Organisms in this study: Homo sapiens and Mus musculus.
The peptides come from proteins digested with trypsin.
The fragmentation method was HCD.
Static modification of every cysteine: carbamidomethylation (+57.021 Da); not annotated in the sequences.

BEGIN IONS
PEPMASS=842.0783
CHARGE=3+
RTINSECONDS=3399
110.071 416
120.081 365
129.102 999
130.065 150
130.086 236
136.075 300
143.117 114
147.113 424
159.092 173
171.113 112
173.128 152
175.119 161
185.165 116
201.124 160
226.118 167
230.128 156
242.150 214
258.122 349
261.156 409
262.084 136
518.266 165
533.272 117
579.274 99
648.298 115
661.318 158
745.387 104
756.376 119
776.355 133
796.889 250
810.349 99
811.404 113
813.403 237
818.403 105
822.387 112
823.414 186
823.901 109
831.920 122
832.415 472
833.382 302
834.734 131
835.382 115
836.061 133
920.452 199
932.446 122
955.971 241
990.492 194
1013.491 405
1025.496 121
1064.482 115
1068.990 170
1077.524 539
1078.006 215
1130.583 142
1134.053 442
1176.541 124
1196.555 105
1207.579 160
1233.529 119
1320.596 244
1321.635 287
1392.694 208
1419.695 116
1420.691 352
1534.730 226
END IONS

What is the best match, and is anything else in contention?
1) AWLQDAHRLLSGEDVGQDEGATR - 0.99

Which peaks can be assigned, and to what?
{"immonium H": 110.07, "immonium W": 159.09, "y(1)": 175.12, "a(2)": 230.13, "b(2)": 258.12, "y(5)": 533.27, "y(6)": 648.30, "y(21)³⁺": 756.38, "y(7)": 776.36, "b(14)²⁺": 796.89, "y(22)³⁺": 818.40, "b(7)": 822.39, "y(8)": 833.38, "p-H2O³⁺": 836.06, "y(17)²⁺": 920.45, "y(9)": 932.45, "y(18)²⁺": 955.97, "y(19)²⁺": 1013.49, "y(20)-NH3²⁺": 1068.99, "y(20)²⁺": 1077.52, "y(21)²⁺": 1134.05, "y(12)": 1233.53}